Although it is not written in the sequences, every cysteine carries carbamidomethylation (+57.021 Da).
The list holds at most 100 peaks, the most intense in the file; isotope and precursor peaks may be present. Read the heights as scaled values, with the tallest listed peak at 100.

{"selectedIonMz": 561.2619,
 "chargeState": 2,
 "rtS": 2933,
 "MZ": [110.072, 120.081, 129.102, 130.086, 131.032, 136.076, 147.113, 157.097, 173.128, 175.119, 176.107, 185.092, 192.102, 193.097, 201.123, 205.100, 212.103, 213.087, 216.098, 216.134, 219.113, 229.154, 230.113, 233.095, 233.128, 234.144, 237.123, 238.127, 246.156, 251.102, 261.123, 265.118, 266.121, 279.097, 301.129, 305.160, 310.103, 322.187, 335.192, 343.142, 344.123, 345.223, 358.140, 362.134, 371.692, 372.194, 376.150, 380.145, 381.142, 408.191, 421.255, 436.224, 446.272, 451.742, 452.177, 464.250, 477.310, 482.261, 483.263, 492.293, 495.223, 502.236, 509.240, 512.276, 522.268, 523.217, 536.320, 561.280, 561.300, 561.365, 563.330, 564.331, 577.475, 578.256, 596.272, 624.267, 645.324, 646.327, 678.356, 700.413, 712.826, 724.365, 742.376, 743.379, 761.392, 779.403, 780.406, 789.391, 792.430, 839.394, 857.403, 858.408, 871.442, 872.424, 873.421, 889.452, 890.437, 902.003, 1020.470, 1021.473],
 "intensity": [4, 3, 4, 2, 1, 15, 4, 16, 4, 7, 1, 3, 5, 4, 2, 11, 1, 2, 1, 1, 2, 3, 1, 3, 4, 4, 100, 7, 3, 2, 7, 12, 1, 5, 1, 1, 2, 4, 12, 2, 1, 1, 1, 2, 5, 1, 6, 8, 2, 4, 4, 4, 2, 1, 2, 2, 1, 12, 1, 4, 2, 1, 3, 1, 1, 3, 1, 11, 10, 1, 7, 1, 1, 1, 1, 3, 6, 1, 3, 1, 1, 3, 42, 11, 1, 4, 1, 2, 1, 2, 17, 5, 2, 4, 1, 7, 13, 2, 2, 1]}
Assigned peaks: 147.113 = y1+, 234.144 = y2+, 335.192 = y3+, 482.261 = y4+, 645.324 = y5+, 742.376 = y6+, 371.692 = y6++, 857.403 = y7+, 1020.470 = y8+, 265.118 = b2+, 380.145 = b3+, 129.102 = y1-H2O+, 130.086 = y1-NH3+, 216.134 = y2-H2O+, 464.250 = y4-H2O+, 724.365 = y6-H2O+, 839.394 = y7-H2O+, 362.134 = b3-H2O+, 237.123 = a2+, 185.092 = DP-CO internal, 213.087 = DP internal, 233.128 = PY-CO internal, 251.102 = YD-CO internal, 261.123 = PY internal, 279.097 = YD internal, 376.150 = YDP internal, 408.191 = PYF internal, 509.240 = PYFT internal, 523.217 = DPYF internal, 596.272 = PYFTS internal, 120.081 = imm F, 136.076 = imm Y, 238.127 = a2+ iso1, 266.121 = b2+ iso1, 372.194 = y6++ iso1, 483.263 = y4+ iso1, 646.327 = y5+ iso1, 743.379 = y6+ iso1, 858.408 = y7+ iso1, 1021.473 = y8+ iso1
What it could be:
1. TYDPYFTSK	0.99
Elemental formula: C53H72N10O17 | Precursor mass error: +1.4 ppm | Matched intensity: 64% | Bonds covered: 8 of 8 | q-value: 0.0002 | Organism: Phaffia rhodozyma | Neutral mass: 1120.509 Da

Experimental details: Organism of origin: Phaffia rhodozyma. Sample conditions: strain: CBS 6938; material: cells; time: 12 h culture; extract: K-ε-GG ubiquitin remnant peptide enrichment. The protease here was trypsin. Fragmentation by HCD; spectra measured on Q Exactive HF-X.